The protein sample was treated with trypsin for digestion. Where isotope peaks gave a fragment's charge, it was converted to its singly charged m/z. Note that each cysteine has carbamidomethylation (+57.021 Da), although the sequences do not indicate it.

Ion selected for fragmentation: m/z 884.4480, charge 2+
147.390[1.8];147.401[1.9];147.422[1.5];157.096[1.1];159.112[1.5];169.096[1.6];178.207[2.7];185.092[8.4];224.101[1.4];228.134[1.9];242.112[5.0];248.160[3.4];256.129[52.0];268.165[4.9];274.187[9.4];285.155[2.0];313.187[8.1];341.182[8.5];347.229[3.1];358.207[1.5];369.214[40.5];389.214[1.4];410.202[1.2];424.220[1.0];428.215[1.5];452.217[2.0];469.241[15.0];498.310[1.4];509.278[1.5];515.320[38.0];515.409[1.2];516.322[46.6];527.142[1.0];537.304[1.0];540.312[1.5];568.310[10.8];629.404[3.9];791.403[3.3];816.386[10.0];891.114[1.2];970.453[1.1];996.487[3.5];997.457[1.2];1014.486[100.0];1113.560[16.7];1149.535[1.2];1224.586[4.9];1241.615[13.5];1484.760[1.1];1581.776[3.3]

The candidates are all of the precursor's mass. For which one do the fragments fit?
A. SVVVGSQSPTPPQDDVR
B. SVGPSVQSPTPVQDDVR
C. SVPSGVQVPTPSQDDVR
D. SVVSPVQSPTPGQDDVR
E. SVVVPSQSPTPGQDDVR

C
Matches among the b and y ions: 4 for A, 8 for B, 10 for C, 4 for D and 4 for E.

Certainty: 0.98
Marked peaks:
1014.486	y9
1113.560	y10
469.241	int(PSGVQ)
1241.615	y11
568.310	int(PSGVQV)
816.386	y7
274.187	y2
341.182	int(VPSG)
242.112	int(PSG)
1224.586	y11-NH3
996.487	y9-H2O
1581.776	y15
791.403	y15^2+
285.155	int(GVQ)
169.096	b2-H2O
159.112	a2
428.215	b5
509.278	b6-H2O
224.101	int(PSG-H2O)
389.214	y3
410.202	b5-H2O
997.457	y9-NH3
1484.760	y14